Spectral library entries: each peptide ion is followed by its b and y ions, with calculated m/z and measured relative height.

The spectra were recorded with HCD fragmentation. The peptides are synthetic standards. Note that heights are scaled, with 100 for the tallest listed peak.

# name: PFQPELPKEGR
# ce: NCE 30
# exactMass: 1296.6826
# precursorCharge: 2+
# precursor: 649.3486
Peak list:
175.1190 <2> <y1>
232.1404 <7> <y2>
245.1284 <33> <b2>
373.1870 <45> <b3>
463.2587 <9> <y8²⁺>
527.2880 <4> <y9²⁺>
586.3307 <18> <y5>
600.8222 <4> <y10²⁺>
699.4148 <8> <y6>
712.3665 <2> <b6>
828.4574 <4> <y7>
925.5101 <100> <y8>
1053.5687 <9> <y9>
1200.6372 <3> <y10>

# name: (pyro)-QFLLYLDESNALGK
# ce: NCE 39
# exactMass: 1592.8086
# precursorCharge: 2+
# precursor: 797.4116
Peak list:
147.1128 <9> <y1>
204.1343 <41> <y2>
259.1077 <7> <b2>
317.2183 <30> <y3>
372.1918 <100> <b3>
388.2554 <21> <y4>
485.2758 <31> <b4>
502.2984 <11> <y5>
589.3304 <17> <y6>
648.3392 <4> <b5>
718.3730 <13> <y7>
833.4000 <26> <y8>
946.4840 <24> <y9>
1092.5248 <2> <b9>
1109.5474 <15> <y10>

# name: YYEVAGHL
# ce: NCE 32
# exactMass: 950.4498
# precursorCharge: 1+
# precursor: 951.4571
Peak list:
269.1608 <100> <y2>
326.1823 <58> <y3>
327.1339 <49> <b2>
397.2194 <50> <y4>
456.1765 <53> <b3>
496.2878 <23> <y5>
555.2449 <6> <b4>
625.3304 <16> <y6>
683.3035 <5> <b6>
788.3937 <6> <y7>
820.3624 <20> <b7>

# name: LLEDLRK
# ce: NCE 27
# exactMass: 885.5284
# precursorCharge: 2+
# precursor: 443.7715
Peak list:
147.1128 <3> <y1>
227.1754 <41> <b2>
303.2139 <2> <y2>
330.6874 <10> <y5²⁺>
356.2180 <2> <b3>
387.2294 <45> <y6²⁺>
416.2980 <34> <y3>
471.2449 <2> <b4>
531.3250 <21> <y4>
660.3675 <100> <y5>
740.4301 <2> <b6>
773.4516 <24> <y6>

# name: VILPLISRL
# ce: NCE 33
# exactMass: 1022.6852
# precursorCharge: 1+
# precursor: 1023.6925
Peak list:
213.1598 <87> <b2>
288.2030 <21> <y2>
326.2438 <58> <b3>
375.2350 <29> <y3>
423.2966 <100> <b4>
488.3191 <11> <y4>
536.3807 <79> <b5>
649.4647 <29> <b6>
698.4559 <71> <y6>
811.5400 <21> <y7>
892.5978 <92> <b8>

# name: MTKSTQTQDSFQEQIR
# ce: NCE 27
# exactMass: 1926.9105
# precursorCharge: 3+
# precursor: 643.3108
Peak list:
175.1190 <28> <y1>
233.0954 <18> <b2>
288.2030 <14> <y2>
337.1850 <7> <y5²⁺>
339.1680 <2> <b6²⁺>
361.1904 <4> <b3>
389.6918 <2> <b7²⁺>
410.7192 <10> <y6²⁺>
416.2616 <24> <y3>
448.2224 <5> <b4>
453.7211 <3> <b8²⁺>
454.2352 <3> <y7²⁺>
511.2346 <10> <b9²⁺>
545.3042 <67> <y4>
554.7506 <12> <b10²⁺>
626.3018 <11> <y10²⁺>
628.2848 <2> <b11²⁺>
673.3628 <100> <y5>
677.3287 <23> <b6>
692.3141 <2> <b12²⁺>
756.8354 <3> <b13²⁺>
778.3763 <10> <b7>
820.4312 <54> <y6>
848.4185 <15> <y14²⁺>
898.9423 <19> <y15²⁺>
906.4349 <7> <b8>
907.4632 <48> <y7>
1021.4619 <8> <b9>
1022.4902 <81> <y8>
1108.4939 <7> <b10>
1150.5487 <10> <y9>
1251.5964 <2> <y10>
1255.5624 <2> <b11>

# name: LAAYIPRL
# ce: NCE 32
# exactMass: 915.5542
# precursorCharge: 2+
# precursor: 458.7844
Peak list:
132.1019 <12> <y1>
185.1284 <46> <b2>
256.1656 <10> <b3>
385.2558 <39> <y3>
498.3398 <28> <y4>
661.4032 <44> <y5>
732.4403 <100> <y6>
785.4669 <2> <b7>
803.4774 <52> <y7>

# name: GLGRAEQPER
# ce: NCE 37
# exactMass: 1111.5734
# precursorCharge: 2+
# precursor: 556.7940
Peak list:
171.1128 <14> <b2>
175.1190 <100> <y1>
384.2354 <11> <b4>
401.2143 <32> <y3>
529.2729 <18> <y4>
584.3151 <26> <b6>
658.3155 <19> <y5>
712.3737 <45> <b7>
729.3526 <32> <y6>
938.4690 <43> <b9>

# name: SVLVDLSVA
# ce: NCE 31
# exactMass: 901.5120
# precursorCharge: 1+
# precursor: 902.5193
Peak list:
187.1077 <42> <b2>
189.1234 <4> <y2>
276.1554 <3> <y3>
300.1918 <100> <b3>
389.2395 <1> <y4>
399.2602 <29> <b4>
504.2664 <1> <y5>
514.2871 <36> <b5>
603.3348 <1> <y6>
627.3712 <10> <b6>
714.4033 <7> <b7>

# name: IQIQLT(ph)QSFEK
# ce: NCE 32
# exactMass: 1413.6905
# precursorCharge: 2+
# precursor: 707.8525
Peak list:
147.1128 <8> <y1>
242.1499 <100> <b2>
276.1554 <6> <y2>
355.2340 <13> <b3>
423.2238 <7> <y3>
483.2926 <4> <b4>
510.2558 <16> <y4>
638.3144 <10> <y5>
819.3284 <5> <y6>
932.4125 <9> <y7>
1173.5552 <31> <y9>

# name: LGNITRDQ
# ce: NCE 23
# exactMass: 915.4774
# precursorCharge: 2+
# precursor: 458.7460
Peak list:
147.0764 <5> <y1>
171.1128 <28> <b2>
262.1034 <4> <y2>
285.1557 <41> <b3>
373.6932 <9> <y6²⁺>
398.2398 <10> <b4>
418.2045 <12> <y3>
519.2521 <100> <y4>
632.3362 <27> <y5>
746.3792 <38> <y6>
770.4155 <6> <b7>
803.4006 <57> <y7>

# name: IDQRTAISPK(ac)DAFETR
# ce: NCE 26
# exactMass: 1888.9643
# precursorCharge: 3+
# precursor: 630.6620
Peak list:
175.1190 <1> <y1>
229.1183 <1> <b2>
276.1666 <6> <y2>
343.1850 <3> <b6²⁺>
399.7271 <3> <b7²⁺>
405.2092 <2> <y3>
443.2431 <7> <b8²⁺>
454.7273 <2> <y7²⁺>
503.2536 <100> <y8²⁺>
546.7697 <28> <y9²⁺>
552.2776 <7> <y4>
576.8222 <2> <b10²⁺>
623.3148 <9> <y5>
634.3357 <2> <b11²⁺>
669.8542 <2> <b12²⁺>
685.3628 <12> <b6>
738.3417 <24> <y6>
767.4046 <1> <y13²⁺>
798.4468 <23> <b7>
831.4339 <6> <y14²⁺>
885.4789 <42> <b8>
888.9474 <8> <y15²⁺>
908.4472 <7> <y7>
1005.5000 <31> <y8>
1092.5320 <8> <y9>